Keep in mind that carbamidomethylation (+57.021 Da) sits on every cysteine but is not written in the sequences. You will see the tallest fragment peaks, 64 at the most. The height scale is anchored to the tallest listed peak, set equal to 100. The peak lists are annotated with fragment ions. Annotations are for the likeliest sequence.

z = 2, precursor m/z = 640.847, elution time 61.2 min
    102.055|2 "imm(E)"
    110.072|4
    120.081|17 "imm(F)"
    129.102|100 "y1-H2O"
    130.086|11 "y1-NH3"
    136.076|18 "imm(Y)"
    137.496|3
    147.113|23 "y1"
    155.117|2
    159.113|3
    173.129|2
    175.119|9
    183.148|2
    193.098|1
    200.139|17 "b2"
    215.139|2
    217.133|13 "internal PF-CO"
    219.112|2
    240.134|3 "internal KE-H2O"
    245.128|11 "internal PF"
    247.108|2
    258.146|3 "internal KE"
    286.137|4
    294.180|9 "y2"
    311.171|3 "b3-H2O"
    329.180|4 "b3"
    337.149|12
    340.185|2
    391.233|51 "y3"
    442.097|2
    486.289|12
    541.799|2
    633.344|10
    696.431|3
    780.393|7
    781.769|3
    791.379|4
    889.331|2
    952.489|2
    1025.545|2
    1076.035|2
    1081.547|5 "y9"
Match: AKEELGYVPFK (99%)
PTMs: none | Calculated monoisotopic mass: 1279.6812 Da | Matched intensity: 74% | Bond coverage: 5 of 10 | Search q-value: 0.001 | Order not shown by the fragments: A1-K2, E4-V8

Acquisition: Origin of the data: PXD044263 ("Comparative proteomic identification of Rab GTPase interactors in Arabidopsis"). The biological material was derived from Arabidopsis thaliana. Experimental condition: strain: Col-0; material: roots; treatment: naphthyl acetic acid; dose: 5 µM; time: 3 days after treatment (17 days growth); medium: 0.3x Murashige and Skoog, 1% sucrose, liquid; extract: anti-GFP co-immunoprecipitation of crosslinked microsomes. Protein digestion was performed with trypsin. Acquisition was done on Q Exactive.